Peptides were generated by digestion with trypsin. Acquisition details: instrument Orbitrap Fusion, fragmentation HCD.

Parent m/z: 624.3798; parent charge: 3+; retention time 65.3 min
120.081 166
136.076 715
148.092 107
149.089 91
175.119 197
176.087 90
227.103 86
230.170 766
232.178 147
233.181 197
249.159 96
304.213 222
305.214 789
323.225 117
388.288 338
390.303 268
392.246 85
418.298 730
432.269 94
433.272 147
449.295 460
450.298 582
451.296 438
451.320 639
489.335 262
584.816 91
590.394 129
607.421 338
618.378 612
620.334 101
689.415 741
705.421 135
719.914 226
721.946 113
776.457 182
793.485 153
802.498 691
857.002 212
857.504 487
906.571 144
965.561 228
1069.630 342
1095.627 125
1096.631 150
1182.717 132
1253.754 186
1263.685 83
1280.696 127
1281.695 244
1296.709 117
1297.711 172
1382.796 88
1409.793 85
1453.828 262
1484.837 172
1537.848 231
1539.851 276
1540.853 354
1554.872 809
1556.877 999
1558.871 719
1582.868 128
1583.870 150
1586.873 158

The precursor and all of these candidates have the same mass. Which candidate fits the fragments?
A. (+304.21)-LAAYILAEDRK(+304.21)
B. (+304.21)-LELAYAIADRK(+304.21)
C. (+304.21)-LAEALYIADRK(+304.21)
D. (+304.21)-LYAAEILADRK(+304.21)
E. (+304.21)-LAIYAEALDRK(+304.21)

Which one? C, (+304.21)-LAEALYIADRK(+304.21). Totals of matched b and y ions: 7 for A, 8 for B, 16 for C, 8 for D and 9 for E.

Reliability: 99%
Peak identities: {"305.21": "tag ion", "689.42": "b4", "418.30": "b1", "136.08": "Y immonium", "802.50": "b5", "451.32": "y1", "618.38": "b3", "1069.63": "y6", "607.42": "y2", "390.30": "a1", "1453.83": "y10", "489.34": "b2", "965.56": "b6", "304.21": "y2^2", "1253.75": "y8", "776.46": "y4-NH3", "793.49": "y4", "906.57": "y5", "705.42": "y3-NH3", "1182.72": "y7", "1382.80": "y9"}